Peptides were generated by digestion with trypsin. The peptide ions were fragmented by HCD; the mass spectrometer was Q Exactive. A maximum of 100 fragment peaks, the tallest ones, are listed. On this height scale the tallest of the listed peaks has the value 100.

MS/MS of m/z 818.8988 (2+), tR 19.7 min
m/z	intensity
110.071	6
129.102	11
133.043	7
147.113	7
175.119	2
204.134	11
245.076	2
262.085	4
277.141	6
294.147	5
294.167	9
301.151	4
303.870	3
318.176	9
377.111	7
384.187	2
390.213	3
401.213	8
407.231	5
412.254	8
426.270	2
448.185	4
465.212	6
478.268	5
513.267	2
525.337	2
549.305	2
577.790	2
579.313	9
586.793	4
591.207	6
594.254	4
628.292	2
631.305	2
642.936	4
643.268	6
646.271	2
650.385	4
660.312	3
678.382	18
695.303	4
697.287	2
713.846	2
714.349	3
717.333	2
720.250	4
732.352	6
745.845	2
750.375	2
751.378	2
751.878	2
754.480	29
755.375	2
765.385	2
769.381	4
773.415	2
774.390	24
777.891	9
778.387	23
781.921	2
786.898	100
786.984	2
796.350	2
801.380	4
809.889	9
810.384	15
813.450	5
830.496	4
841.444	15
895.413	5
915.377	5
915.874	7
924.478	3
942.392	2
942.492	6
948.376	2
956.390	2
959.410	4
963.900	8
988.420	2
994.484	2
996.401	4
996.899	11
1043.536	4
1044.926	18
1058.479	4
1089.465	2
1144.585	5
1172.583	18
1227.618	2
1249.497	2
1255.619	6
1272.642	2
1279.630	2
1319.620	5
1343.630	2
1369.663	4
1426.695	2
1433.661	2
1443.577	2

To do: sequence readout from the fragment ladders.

The precursor ion at m/z 818.8988 carries charge 2+, so its neutral mass is 1635.783 Da.

y series (read from the C-terminus; start 19.018, water plus a proton):
y1 147.113: +128.095 = K
y2 204.134: +57.021 = G
y3 318.176: +114.042 = N
y4 465.212: +147.036 = M(+15.99)
y5 594.254: +129.042 = E
y6 695.303: +101.049 = T
y7 796.350: +101.047 = T
y8 959.410: +163.060 = Y
y9 1058.479: +99.069 = V
y11 1343.630: +285.151 = a gap (could be E + R, or V + W, in either order)
The gap from the last y ion to the whole peptide (MH+) is 293.16, which corresponds to a gap (could be H + R, in either order)

With a proton (1.007) as the starting point, the b ladder from the N-terminus reads:
b2 294.167: +293.160 = a gap (could be H + R, in either order)
b4 579.313: +285.146 = a gap (could be E + R, or V + W, in either order)
b5 678.382: +99.069 = V
b6 841.444: +163.062 = Y
b7 942.492: +101.048 = T
b8 1043.536: +101.044 = T
b9 1172.583: +129.047 = E
b10 1319.620: +147.037 = M(+15.99)
b11 1433.661: +114.041 = N
From: last b ion; to: whole peptide (MH+ - H2O); difference: 185.12 = a gap (could be G + K, in either order)

Sequence with mass gaps: {293.160}{285.146}VYTTEM[+15.9949]NGK.

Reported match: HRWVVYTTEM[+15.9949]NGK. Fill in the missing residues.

HR weighs 293.160, for the gap of 293.160.
WV weighs 285.148, for the gap of 285.146.
Whole peptide: calculated 1635.783 Da, measured 1635.783.

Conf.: almost certain, 99%
Ion assignments:
- 147.113: y1
- 204.134: y2
- 318.176: y3
- 465.212: y4
- 594.254: y5
- 695.303: y6
- 796.350: y7
- 959.410: y8
- 1058.479: y9
- 1343.630: y11
- 750.375: y12++
- 294.167: b2
- 579.313: b4
- 678.382: b5
- 841.444: b6
- 942.492: b7
- 1043.536: b8
- 1172.583: b9
- 586.793: b9++
- 1319.620: b10
- 660.312: b10++
- 1433.661: b11
- 717.333: b11++
- 745.845: b12++
- 129.102: y1-H2O
- 301.151: y3-NH3
- 401.213: y4-CH4SO
- 448.185: y4-NH3
- 631.305: y6-CH4SO
- 732.352: y7-CH4SO
- 895.413: y8-CH4SO
- 942.392: y8-NH3
- 994.484: y9-CH4SO
- 1279.630: y11-CH4SO
- 277.141: b2-NH3
- 924.478: b7-H2O
- 513.267: b8-H2O++
- 577.790: b9-H2O++
- 1255.619: b10-CH4SO
- 1369.663: b11-CH4SO
- 650.385: a5
- 813.450: a6
- 1144.585: a9
- 786.898: parent-CH4SO++
- 809.889: parent-H2O++
- 810.384: parent-NH3++
- 110.071: Imm-H